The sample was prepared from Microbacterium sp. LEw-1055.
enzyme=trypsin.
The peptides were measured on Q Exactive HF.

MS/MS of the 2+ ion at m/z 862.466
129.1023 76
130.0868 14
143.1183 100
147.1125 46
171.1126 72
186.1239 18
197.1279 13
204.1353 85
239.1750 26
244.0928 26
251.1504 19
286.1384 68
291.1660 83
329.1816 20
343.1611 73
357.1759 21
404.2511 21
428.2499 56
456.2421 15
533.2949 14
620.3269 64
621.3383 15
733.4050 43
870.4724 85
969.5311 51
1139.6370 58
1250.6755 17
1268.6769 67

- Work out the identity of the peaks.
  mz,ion
129.1023,y(1)-H2O
130.0868,y(1)-NH3
143.1183,a(2)
147.1125,y(1)
171.1126,b(2)
186.1239,y(2)-H2O
204.1353,y(2)
244.0928,ADG internal
251.1504,HI internal
286.1384,b(3)
291.1660,y(3)
343.1611,b(4)
357.1759,ADGI internal
404.2511,y(4)
428.2499,a(5)
456.2421,b(5)
533.2949,y(5)
620.3269,y(6)
733.4050,y(7)
870.4724,y(8)
969.5311,y(9)
1139.6370,y(11)
1250.6755,y(12)-H2O
1268.6769,y(12)

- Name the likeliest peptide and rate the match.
  VADGIEGLVHISELSGK
Chance of being right: 99%

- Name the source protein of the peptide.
  Small ribosomal subunit protein bS1 (rpsA, A0A147FBD4, Microbacterium testaceum), residues 315 to 331; number of other genes with the same peptide: 1.